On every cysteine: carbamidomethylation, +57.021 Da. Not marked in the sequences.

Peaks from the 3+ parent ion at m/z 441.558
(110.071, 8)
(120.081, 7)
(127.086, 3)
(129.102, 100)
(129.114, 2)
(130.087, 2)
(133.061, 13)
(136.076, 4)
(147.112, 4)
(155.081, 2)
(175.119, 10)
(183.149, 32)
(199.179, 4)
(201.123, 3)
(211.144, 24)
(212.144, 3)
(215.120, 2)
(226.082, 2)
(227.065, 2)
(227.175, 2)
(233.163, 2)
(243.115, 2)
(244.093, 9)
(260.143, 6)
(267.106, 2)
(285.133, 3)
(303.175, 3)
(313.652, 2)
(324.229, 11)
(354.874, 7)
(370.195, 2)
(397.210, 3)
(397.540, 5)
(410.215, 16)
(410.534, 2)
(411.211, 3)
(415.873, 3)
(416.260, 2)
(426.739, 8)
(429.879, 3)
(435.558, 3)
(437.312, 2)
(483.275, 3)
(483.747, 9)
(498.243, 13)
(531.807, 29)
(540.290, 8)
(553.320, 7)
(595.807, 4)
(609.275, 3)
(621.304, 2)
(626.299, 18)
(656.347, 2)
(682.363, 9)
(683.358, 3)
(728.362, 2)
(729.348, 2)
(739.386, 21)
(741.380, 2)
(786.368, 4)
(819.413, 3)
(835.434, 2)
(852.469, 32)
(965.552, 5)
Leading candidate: DQLFHEHIQR
How sure: 99%
Modified residues: none | Share of listed intensity explained: 21% | Bond coverage: 8 of 9 | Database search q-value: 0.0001 | Measured neutral mass: 1321.652 Da | Order not shown by the fragments: D1-Q2
Fragment assignments: 410.215 (y6^2), 175.119 (y1), 483.747 (y7^2), 682.363 (y5), 244.093 (b2), 540.290 (y8^2), 110.071 (imm H), 120.081 (imm F), 553.320 (y4), 595.807 (y9-NH3^2), 819.413 (y6), 303.175 (y2), 435.558 (precursor-H2O^3), 416.260 (y3), 227.065 (b2-NH3), 129.114 (imm R), 226.082 (b2-H2O)

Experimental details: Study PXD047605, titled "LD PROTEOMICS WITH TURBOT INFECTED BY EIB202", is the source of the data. The sample derives from Scophthalmus maximus. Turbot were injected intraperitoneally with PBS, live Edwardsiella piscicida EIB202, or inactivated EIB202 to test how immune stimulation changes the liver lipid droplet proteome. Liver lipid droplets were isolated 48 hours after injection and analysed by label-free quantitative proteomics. Recorded for this sample: material: liver lipid droplets; time: 48 hours post-injection; treatment: PBS injection (control). Enzymatic digestion was performed using trypsin. The spectra come from Q Exactive HF, and fragmentation was by HCD.